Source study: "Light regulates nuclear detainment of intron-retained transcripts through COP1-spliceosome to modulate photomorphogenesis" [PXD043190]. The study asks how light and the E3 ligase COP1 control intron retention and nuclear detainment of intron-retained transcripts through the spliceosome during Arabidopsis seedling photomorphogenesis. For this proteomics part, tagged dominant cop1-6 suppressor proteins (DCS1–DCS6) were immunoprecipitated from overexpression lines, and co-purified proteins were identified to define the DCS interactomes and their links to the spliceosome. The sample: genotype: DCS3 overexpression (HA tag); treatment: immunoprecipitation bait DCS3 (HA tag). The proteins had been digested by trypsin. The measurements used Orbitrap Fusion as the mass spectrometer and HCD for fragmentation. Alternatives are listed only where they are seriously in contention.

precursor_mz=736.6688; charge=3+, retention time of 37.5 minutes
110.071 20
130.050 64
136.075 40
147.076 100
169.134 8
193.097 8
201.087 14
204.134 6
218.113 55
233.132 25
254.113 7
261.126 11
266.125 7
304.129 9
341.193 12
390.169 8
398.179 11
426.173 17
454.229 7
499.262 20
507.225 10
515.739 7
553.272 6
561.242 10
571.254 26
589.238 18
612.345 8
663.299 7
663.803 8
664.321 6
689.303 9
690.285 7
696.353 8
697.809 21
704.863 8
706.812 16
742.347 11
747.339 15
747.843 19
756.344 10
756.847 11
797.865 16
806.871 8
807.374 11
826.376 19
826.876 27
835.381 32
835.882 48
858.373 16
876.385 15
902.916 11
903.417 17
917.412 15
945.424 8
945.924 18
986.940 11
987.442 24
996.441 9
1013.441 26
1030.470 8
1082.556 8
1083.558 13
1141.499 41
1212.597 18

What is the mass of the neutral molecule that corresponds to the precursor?
From (m/z − 1.00728) × 3 we get 2206.985 Da.

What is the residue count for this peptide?
Length: 21 residues.

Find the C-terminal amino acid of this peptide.
Glutamine, Q.

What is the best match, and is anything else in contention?
SNSHYTSVHQPSSVTGYGTAQ (confidence 99%)

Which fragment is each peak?
110.07 immonium H; 130.05 y_1-NH3; 136.08 immonium Y; 147.08 y_1; 201.09 y_2-NH3; 218.11 y_2; 266.13 internal-HQ; 398.18 a_4; 426.17 b_4; 507.23 b_9²⁺; 561.24 a_5; 571.25 b_10²⁺; 589.24 b_5; 663.30 b_12²⁺; 663.80 b_12²⁺ isotope; 690.29 b_6; 697.81 b_13-H2O²⁺; 706.81 b_13²⁺; 747.34 b_14-H2O²⁺; 747.84 b_14-H2O²⁺ isotope; 756.34 b_14²⁺; 756.85 b_14²⁺ isotope; 797.87 b_15-H2O²⁺; 806.87 b_15²⁺; 807.37 b_15²⁺ isotope; 826.38 b_16-H2O²⁺; 826.88 b_16-H2O²⁺ isotope; 835.38 b_16²⁺; 835.88 b_16²⁺ isotope; 858.37 b_8-H2O; 876.39 b_8; 945.42 b_18²⁺; 945.92 b_18²⁺ isotope; 986.94 b_19-H2O²⁺; 987.44 b_19-NH3²⁺; 1013.44 b_9; 1141.50 b_10

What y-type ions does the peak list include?
y1 and y2.

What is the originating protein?
YTH domain-containing protein ECT2 (ECT2, Q9LJE5), residues 292 to 312; number of other genes with the same peptide: 1.

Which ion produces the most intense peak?
At m/z 147.076 the ion is y_1, which denotes the last residue (Q), charge 1+.

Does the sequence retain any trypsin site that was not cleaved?
No, none.